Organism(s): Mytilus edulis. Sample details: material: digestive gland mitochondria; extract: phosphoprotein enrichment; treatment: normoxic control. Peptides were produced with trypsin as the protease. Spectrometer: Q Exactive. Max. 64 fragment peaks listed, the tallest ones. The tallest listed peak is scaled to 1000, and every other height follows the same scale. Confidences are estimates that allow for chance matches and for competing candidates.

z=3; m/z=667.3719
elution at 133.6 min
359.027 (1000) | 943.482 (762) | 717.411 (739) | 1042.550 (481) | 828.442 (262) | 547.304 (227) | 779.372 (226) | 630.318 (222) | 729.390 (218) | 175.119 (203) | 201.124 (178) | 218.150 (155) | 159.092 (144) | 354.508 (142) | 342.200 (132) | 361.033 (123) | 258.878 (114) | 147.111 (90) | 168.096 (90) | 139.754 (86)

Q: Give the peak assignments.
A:
147.111: y1 +K
218.150: y2 +A
547.304: y5 +TDL
717.411: y7 +GI
159.092: b3^2+ +KST
630.318: b6 +QNA
729.390: b7 +V
828.442: b8 +V
943.482: b9 +D
1042.550: b10 +V
201.124: y2-17

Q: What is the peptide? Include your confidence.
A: KSTQNAVVDVIQGITDLAK
Conf.: firm

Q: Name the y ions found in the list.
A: y1, y2, y5 and y7.

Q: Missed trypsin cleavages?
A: The number of missed sites is 1: after K1.

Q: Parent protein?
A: CCNDBP1 (MEDL_3089, A0A8S3PVD0), residues 106 to 124; the same sequence is also encoded elsewhere (other genes: 1).